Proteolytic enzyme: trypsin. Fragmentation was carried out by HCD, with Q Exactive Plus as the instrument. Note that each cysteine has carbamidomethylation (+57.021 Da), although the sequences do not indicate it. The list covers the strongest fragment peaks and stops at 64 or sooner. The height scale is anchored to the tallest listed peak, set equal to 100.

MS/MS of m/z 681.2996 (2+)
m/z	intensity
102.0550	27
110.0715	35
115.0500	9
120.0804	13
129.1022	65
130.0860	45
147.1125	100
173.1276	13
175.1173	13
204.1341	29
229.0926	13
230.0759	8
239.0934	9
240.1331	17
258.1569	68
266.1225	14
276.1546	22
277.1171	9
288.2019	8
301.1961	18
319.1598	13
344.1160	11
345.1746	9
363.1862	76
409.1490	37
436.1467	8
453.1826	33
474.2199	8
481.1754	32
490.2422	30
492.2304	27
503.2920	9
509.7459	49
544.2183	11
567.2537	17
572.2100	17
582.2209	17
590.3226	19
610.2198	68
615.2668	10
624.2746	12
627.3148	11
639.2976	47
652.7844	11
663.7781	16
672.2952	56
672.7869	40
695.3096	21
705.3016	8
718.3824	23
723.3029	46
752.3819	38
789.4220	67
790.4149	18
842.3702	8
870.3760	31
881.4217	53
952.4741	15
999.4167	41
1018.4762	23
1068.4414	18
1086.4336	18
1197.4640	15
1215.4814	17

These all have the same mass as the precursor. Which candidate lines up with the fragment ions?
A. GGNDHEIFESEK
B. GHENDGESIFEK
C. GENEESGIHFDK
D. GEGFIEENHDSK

GGNDHEIFESEK, choice A. Count the b and y ions that match: 22 for A, 7 for B, 3 for C and 3 for D.

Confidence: almost certain, 99%
Fragment assignments: 147.1125 = y(1) | 276.1546 = y(2) | 363.1862 = y(3) | 492.2304 = y(4) | 639.2976 = y(5) | 752.3819 = y(6) | 881.4217 = y(7) | 1018.4762 = y(8) | 509.7459 = y(8)++ | 567.2537 = y(9)++ | 624.2746 = y(10)++ | 652.7844 = y(11)++ | 115.0500 = b(2) | 229.0926 = b(3) | 344.1160 = b(4) | 481.1754 = b(5) | 610.2198 = b(6) | 723.3029 = b(7) | 870.3760 = b(8) | 999.4167 = b(9) | 1086.4336 = b(10) | 1215.4814 = b(11) | 129.1022 = y(1)-H2O | 130.0860 = y(1)-NH3 | 345.1746 = y(3)-H2O | 474.2199 = y(4)-H2O | 615.2668 = y(10)-H2O++ | 705.3016 = b(7)-H2O | 1068.4414 = b(10)-H2O | 1197.4640 = b(11)-H2O | 453.1826 = a(5) | 582.2209 = a(6) | 695.3096 = a(7) | 672.2952 = p-H2O++ | 672.7869 = p-NH3++ | 230.0759 = int(ND) | 277.1171 = int(FE) | 102.0550 = imm E | 110.0715 = imm H | 120.0804 = imm F